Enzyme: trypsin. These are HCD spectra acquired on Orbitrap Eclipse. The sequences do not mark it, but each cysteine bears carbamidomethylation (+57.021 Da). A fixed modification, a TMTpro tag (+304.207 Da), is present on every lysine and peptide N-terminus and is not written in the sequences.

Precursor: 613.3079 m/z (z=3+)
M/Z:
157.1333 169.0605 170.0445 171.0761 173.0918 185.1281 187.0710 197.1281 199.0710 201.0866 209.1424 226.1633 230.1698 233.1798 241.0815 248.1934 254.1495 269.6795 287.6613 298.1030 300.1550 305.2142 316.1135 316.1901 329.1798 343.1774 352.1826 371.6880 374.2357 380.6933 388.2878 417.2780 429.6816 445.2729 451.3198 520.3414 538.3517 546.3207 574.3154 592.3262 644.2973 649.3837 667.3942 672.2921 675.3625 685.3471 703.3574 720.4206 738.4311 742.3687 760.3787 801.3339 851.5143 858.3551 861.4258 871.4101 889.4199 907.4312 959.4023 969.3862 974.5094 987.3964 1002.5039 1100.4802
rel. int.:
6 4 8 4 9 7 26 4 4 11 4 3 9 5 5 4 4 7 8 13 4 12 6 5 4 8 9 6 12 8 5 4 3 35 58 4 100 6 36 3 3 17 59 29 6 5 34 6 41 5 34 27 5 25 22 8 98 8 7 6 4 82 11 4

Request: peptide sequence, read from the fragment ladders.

The neutral mass is 1836.902 Da for the 3+ precursor at m/z 613.3079.

The y series goes from the C-terminus, and its starting value is water plus a proton (19.018):
y1 451.3198: +432.3020 = K(+304.21)
y2 538.3517: +87.0319 = S
y3 667.3942: +129.0425 = E
y4 738.4311: +71.0369 = A
y5 851.5143: +113.0832 = L/I
Last y ion to MH+: 986.39 = an unresolved gap

b series, read from the N-terminus, beginning at a proton (1.007):
b(n) 672.2921: +671.2848 = an unresolved gap
b(n) 801.3339: +129.0418 = E
b(n) 858.3551: +57.0212 = G
b(n) 987.3964: +129.0413 = E
b(n) 1100.4802: +113.0838 = L/I

From these steps alone: <gap 671.2848>EGELAESK. L = Leu or Ile.

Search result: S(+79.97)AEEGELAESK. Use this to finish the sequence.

(+304.21)-S(+79.97)AE accounts for the 671.2848 gap (calc. 671.285).
The whole peptide comes to 1836.900 Da, against 1836.902 measured.

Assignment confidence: secure
Peak labels:
int. LA-CO 157.1333
int. EG-H2O 169.0605
int. AE-CO 173.0918
int. LA 185.1281
int. EG 187.0710
int. AE 201.0866
y1++ 226.1633
y2++ 269.6795
int. EEG-H2O 298.1030
int. GEL 300.1550
cleaved tag 305.2142
int. EEG 316.1135
b2-H3PO4+ 445.2729
y1+ 451.3198
y2-H2O+ 520.3414
y2+ 538.3517
b3-H3PO4+ 574.3154
a3+ 644.2973
y3-H2O+ 649.3837
y3+ 667.3942
b3+ 672.2921
b4-H3PO4+ 703.3574
y4-H2O+ 720.4206
y4+ 738.4311
b5-H3PO4+ 760.3787
b4+ 801.3339
y5+ 851.5143
b5+ 858.3551
b6-H3PO4+ 889.4199
a6+ 959.4023
b6-H2O+ 969.3862
b6+ 987.3964
b7-H3PO4+ 1002.5039
b7+ 1100.4802